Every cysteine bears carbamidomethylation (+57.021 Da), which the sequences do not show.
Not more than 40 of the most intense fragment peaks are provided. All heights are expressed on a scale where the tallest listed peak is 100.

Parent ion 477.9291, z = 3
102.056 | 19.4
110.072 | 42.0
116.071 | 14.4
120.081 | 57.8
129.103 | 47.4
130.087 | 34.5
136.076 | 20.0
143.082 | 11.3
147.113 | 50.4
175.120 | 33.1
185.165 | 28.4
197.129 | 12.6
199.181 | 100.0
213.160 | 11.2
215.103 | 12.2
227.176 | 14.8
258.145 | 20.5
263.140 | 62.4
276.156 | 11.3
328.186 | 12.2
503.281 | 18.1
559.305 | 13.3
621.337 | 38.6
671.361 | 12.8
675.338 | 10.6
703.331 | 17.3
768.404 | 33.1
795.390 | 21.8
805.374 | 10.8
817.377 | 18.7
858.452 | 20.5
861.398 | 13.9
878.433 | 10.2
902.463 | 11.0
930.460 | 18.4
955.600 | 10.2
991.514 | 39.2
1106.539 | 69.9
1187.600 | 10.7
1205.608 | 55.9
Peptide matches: {"VGAISESATLAVDAK": "60%"}
Neutral mass: 1430.765 Da
Fragment assignments:
147.113,y1 +K
503.281,y5
130.087,y1-NH3
858.452,y9-NH3
1187.600,y12-NH3
129.103,a2
102.056,Imm-E

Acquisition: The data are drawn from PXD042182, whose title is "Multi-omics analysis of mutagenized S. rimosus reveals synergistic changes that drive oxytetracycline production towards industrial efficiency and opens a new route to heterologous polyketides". Species sampled: Streptomyces rimosus subsp. rimosus. Recorded for this sample: material: cells. enzyme=trypsin. The measurements were made on Q Exactive HF. The software merged each recognised isotope cluster into one peak at charge 1.